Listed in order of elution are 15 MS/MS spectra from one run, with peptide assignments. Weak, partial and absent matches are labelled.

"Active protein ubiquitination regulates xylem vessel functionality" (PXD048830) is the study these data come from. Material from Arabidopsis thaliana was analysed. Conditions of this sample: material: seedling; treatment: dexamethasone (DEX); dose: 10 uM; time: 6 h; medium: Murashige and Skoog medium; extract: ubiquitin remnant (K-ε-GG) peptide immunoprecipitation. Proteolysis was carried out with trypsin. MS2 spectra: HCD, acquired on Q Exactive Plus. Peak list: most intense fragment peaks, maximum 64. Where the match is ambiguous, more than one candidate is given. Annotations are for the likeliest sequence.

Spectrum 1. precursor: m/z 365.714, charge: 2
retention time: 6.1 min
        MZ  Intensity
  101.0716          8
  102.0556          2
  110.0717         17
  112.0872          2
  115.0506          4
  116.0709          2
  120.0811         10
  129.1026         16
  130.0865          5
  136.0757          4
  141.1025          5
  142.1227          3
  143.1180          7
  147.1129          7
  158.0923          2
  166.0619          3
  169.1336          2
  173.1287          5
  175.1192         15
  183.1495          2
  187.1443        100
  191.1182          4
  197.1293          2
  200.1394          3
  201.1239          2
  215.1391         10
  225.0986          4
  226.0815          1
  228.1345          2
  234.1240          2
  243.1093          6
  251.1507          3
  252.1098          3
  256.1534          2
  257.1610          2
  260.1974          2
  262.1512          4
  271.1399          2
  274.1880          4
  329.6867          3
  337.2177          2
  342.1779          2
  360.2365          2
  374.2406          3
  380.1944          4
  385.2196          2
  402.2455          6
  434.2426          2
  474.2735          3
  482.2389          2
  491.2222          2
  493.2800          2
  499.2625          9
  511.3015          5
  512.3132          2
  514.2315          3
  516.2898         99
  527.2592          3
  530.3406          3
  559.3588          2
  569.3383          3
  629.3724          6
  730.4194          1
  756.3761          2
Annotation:
112.0872: imm R-17
158.0923: y1-17
175.1192: y1
187.1443: a2
197.1293: b2-18
215.1391: b2
243.1093: int(AGN)
257.1610: y2-17
271.1399: int(GNV)
274.1880: y2
342.1779: int(AGNV)
499.2625: y5-17
516.2898: y5
629.3724: y6
730.4194: parent
Candidates, best first:
1. TIAGNVR (prob. 0.45)

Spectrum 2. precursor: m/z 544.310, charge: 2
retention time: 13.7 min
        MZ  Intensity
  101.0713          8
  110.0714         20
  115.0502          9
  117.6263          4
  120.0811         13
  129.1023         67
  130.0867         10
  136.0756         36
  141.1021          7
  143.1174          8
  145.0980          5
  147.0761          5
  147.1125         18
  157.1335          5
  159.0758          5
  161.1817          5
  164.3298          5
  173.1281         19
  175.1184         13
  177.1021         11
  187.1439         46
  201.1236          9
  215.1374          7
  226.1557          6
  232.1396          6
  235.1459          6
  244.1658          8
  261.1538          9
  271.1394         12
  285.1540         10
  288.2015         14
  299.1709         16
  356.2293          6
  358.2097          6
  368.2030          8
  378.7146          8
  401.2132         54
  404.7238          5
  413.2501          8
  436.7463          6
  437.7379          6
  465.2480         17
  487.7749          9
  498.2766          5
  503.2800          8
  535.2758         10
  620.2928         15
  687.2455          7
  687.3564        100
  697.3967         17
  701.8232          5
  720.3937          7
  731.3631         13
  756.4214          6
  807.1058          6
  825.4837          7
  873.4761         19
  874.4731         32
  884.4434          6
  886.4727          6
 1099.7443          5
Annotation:
129.1023: y1-18
130.0867: y1-17
147.1125: y1
187.1439: a2
215.1374: b2
261.1538: y2
401.2132: b3
413.2501: int(LWL)
503.2800: y4
873.4761: y7
Candidates, best first:
1. TLWLALENK (prob. 0.65)

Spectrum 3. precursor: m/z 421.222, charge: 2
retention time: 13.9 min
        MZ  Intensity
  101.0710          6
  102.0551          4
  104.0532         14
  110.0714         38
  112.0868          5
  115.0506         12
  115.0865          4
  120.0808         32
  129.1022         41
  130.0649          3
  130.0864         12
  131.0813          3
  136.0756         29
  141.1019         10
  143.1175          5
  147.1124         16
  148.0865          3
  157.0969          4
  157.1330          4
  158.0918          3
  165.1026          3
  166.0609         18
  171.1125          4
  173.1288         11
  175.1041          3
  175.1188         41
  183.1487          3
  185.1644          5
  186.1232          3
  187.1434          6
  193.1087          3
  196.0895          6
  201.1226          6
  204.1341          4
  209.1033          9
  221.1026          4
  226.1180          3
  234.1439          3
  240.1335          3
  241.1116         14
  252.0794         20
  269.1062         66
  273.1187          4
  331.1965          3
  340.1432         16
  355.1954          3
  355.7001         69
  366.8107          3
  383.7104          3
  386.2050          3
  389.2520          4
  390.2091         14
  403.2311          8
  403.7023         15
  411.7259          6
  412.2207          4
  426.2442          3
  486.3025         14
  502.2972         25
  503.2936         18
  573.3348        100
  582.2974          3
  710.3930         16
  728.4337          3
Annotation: no assignments
Candidates, best first: no peptide assigned

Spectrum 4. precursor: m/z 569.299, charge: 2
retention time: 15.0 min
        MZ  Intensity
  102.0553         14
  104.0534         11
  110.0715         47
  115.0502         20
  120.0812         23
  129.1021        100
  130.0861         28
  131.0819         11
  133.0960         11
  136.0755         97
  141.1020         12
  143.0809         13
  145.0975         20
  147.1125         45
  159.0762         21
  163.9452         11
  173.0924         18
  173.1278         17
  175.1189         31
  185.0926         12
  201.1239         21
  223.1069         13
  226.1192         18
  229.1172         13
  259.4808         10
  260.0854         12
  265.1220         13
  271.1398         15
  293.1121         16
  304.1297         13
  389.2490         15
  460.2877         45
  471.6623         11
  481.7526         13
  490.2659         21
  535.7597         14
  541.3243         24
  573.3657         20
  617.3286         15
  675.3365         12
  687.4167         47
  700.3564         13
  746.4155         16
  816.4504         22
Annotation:
102.0553: imm E
129.1021: y1-18
130.0861: y1-17
131.0819: a2
136.0755: imm Y
147.1125: y1
159.0762: b2
293.1121: int(YE)
304.1297: b3-18
389.2490: y2
460.2877: y3
481.7526: y7-17^2
490.2659: y7^2
573.3657: y4
687.4167: y5
816.4504: y6
Candidates, best first:
1. ASYENIAK[GG]K (prob. 0.98)
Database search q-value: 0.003; Source protein: Rac-like GTP-binding protein ARAC4 (ARAC4, Q38919); Residues: 90-98

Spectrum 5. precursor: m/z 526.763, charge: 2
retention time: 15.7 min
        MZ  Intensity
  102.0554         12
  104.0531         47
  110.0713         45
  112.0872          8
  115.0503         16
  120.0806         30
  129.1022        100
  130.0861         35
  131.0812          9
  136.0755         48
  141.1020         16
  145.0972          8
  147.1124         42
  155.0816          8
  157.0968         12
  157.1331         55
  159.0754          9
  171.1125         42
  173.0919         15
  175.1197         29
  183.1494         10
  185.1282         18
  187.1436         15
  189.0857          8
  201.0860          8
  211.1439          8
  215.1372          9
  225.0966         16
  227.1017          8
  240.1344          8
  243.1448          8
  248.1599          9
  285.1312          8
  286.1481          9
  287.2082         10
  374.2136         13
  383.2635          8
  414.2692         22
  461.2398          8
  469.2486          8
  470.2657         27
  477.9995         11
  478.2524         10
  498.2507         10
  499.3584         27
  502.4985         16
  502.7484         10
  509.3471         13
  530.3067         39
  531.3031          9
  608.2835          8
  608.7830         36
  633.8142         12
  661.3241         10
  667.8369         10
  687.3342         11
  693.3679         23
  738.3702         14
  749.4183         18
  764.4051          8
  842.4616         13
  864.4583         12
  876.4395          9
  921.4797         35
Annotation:
104.0531: imm M
120.0806: imm F
129.1022: y1-18
130.0861: y1-17
147.1124: y1
461.2398: y8^2
749.4183: y6
864.4583: y7
921.4797: y8
Candidates, best first:
1. MGDFK[GG]AAAK (prob. 0.70)

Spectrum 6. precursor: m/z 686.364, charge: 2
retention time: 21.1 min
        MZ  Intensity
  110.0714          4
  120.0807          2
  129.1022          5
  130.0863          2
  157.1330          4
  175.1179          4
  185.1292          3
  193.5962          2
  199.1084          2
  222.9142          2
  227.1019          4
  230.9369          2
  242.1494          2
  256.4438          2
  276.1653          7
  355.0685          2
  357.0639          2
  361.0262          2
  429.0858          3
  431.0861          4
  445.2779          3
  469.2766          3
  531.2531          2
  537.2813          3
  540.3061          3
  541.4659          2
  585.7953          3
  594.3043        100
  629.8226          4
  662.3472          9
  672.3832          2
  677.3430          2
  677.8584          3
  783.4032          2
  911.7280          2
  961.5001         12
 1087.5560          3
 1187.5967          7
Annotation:
157.1330: a2
175.1179: y1
185.1292: b2
199.1084: int(PE-28)
227.1019: int(PE)
276.1653: y2
585.7953: y10-17^2
594.3043: y10^2
629.8226: y11^2
662.3472: y6
677.8584: parent-17^2
961.5001: y8
1187.5967: y10
Candidates, best first:
1. LAPEGK[GG]GSIETR (prob. 0.85)
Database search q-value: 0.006

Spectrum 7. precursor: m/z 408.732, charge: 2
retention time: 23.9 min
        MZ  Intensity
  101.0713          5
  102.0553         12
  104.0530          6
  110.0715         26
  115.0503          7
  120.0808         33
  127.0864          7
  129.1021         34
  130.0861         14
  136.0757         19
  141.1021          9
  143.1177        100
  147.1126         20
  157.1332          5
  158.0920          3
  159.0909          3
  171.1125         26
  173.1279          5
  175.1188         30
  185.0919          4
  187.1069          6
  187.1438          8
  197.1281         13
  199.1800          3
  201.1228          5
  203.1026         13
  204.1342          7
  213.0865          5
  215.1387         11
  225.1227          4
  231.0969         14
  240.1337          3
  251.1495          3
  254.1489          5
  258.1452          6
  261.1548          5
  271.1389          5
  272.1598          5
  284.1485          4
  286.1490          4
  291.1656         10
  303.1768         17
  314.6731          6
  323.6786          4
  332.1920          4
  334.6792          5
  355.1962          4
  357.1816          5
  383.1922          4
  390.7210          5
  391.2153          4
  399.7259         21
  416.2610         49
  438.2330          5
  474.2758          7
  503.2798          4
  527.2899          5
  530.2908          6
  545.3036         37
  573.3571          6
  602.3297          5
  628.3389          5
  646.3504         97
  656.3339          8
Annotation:
101.0713: imm Q
102.0553: imm E
143.1177: a2
158.0920: y1-17
171.1125: b2
175.1188: y1
187.1438: int(LT-28)
197.1281: int(LT-18)
203.1026: int(TE-28)
213.0865: int(TE-18)
215.1387: int(LT)
231.0969: int(TE)
254.1489: b3-18
272.1598: b3
286.1490: y2-17
303.1768: y2
314.6731: y5-18^2
323.6786: y5^2
383.1922: b4-18
399.7259: parent-18^2
416.2610: y3
527.2899: y4-18
545.3036: y4
628.3389: y5-18
646.3504: y5
Candidates, best first:
1. GLTELQR (prob. 0.35)
2. GLTEIQR (prob. 0.35)
These differ only by I and L, which have the same mass.

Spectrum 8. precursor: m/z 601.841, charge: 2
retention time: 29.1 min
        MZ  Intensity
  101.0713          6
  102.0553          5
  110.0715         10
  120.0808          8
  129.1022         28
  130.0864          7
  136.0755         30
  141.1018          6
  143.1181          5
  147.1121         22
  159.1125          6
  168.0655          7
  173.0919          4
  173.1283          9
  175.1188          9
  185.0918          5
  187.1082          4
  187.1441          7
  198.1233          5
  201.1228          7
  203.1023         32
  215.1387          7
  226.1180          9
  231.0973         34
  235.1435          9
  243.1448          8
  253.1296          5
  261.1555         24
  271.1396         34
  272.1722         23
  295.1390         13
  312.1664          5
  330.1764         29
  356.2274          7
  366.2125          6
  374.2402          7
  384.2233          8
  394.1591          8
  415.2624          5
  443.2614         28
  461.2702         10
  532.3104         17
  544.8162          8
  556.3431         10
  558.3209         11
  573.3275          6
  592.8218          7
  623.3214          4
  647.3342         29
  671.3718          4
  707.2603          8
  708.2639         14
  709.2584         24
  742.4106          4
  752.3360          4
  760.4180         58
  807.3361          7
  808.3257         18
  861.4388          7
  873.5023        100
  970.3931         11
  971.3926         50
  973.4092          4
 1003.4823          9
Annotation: no assignments
Candidates, best first: unknown

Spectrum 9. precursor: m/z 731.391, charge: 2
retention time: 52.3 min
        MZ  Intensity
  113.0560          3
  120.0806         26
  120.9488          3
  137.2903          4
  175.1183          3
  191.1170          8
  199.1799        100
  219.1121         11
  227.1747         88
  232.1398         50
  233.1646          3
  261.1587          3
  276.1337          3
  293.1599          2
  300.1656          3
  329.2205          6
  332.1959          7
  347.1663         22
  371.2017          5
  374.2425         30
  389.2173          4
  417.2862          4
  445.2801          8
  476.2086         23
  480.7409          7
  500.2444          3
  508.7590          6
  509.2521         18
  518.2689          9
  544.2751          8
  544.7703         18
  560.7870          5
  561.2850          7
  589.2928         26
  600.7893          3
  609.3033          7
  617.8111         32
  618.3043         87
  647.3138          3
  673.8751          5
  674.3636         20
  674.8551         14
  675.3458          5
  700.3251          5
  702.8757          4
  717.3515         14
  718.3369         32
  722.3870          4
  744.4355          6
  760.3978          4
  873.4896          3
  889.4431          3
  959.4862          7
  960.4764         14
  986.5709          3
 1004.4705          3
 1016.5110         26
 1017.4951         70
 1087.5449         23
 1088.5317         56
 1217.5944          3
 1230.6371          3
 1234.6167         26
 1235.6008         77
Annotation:
120.0806: imm F
175.1183: y1
191.1170: int(FA-28)
199.1799: a2
219.1121: int(FA)
227.1747: b2
233.1646: int(IF-28)
261.1587: int(IF)
276.1337: int(FAG)
332.1959: int(IFA)
374.2425: b3
389.2173: int(IFAG)
417.2862: a4
445.2801: b4
480.7409: y8^2
500.2444: y9-18^2
509.2521: y9^2
544.7703: y10^2
609.3033: y11-18^2
618.3043: y11^2
722.3870: parent-18^2
960.4764: y8
1017.4951: y9
1088.5317: y10
1217.5944: y11-18
1235.6008: y11
Candidates, best first:
1. IIFAGDLNSLNER (prob. 0.65)

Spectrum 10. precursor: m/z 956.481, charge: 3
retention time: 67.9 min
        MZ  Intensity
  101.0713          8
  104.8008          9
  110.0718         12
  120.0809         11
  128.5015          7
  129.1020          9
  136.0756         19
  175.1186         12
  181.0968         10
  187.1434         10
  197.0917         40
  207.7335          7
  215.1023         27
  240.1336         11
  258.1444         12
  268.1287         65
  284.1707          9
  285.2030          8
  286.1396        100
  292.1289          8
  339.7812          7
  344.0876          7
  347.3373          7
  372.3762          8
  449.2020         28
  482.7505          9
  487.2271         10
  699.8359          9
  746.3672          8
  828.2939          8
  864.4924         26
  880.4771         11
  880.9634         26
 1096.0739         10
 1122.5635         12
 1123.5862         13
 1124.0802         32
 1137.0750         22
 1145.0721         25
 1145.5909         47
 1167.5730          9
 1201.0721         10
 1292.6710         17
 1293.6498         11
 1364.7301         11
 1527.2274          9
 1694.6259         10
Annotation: no assignments
Candidates, best first: unidentified

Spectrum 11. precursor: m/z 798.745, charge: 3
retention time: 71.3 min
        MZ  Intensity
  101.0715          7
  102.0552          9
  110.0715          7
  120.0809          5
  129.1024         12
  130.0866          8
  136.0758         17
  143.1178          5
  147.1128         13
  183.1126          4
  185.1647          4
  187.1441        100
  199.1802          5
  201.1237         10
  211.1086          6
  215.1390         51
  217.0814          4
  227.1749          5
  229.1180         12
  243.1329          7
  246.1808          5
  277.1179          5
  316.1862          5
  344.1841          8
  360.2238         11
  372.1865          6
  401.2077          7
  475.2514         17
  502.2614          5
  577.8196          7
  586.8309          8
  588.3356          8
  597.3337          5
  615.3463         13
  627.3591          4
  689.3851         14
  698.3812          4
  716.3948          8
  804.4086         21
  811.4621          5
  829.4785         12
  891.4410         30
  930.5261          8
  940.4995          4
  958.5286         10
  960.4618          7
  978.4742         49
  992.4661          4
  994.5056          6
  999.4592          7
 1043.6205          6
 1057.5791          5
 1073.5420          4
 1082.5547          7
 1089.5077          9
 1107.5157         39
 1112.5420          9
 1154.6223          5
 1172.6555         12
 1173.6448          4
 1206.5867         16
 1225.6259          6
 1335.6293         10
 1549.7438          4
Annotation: no assignments
Candidates, best first: none found

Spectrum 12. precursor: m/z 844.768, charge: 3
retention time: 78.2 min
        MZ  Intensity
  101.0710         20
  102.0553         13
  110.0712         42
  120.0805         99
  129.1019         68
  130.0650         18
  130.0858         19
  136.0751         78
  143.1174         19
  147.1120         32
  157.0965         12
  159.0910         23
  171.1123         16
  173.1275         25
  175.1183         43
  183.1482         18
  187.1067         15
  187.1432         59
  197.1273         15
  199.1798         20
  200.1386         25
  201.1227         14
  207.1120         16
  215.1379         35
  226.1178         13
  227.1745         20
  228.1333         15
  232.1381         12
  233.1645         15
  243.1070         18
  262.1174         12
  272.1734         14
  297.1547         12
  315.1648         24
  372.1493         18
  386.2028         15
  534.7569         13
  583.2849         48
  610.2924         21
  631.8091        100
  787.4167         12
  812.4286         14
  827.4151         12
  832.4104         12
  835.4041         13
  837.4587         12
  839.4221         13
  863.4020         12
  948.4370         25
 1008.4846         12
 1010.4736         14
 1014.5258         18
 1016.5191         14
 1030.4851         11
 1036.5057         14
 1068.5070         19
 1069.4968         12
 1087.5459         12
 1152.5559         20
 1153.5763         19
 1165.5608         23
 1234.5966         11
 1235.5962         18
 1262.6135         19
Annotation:
101.0710: imm Q
102.0553: imm E
120.0805: imm F
136.0751: imm Y
175.1183: y1
243.1070: b2
372.1493: b3
534.7569: y9^2
583.2849: y10^2
631.8091: y11^2
1068.5070: y9
1165.5608: y10
1262.6135: y11
Candidates, best first:
1. NQELIK[GG]ELSTPPPGSNDLYFR (prob. 0.75)

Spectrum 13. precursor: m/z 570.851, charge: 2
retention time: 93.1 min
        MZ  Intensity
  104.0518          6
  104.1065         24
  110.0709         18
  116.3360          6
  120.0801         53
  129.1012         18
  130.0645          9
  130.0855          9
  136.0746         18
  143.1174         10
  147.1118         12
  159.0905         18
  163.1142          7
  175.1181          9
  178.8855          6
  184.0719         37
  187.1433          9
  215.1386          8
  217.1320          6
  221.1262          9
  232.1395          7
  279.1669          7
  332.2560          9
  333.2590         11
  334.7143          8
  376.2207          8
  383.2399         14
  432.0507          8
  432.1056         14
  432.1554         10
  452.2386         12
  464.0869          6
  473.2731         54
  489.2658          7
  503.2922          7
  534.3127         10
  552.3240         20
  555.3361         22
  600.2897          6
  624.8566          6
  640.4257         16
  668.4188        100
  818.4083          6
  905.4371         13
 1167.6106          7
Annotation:
120.0801: imm F
159.0905: imm W
279.1669: y2
334.7143: b5^2
376.2207: y3
383.2399: b6^2
473.2731: y4
555.3361: b4
640.4257: a5
668.4188: b5
Candidates, best first:
1. RWVILPPFL (prob. 0.60)

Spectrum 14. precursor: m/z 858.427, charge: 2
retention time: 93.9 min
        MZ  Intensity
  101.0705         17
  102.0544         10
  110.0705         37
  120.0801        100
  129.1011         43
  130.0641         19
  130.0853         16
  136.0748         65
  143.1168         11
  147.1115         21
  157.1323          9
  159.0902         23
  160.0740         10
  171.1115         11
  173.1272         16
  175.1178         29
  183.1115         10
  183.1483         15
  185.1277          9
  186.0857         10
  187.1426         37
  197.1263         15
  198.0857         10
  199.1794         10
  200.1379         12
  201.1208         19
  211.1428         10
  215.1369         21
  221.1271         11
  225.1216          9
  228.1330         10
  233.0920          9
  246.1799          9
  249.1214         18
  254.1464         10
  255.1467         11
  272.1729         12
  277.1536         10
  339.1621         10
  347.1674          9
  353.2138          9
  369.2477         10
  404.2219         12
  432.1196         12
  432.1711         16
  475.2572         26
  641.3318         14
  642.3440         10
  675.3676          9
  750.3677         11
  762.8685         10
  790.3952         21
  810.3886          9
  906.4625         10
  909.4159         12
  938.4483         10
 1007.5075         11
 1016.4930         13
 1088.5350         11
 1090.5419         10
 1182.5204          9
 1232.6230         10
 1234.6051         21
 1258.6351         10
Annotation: no assignments
Candidates, best first: no peptide assigned

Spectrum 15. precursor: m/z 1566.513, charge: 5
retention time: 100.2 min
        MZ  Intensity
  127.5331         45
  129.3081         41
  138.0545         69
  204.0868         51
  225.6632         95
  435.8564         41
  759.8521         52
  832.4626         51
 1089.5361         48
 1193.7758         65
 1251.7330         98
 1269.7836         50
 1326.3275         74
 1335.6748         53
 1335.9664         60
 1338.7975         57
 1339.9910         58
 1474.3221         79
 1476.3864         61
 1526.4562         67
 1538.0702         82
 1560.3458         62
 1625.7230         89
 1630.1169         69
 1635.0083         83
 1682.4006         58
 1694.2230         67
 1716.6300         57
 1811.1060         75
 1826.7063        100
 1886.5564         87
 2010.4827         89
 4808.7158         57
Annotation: no assignments
Candidates, best first: unknown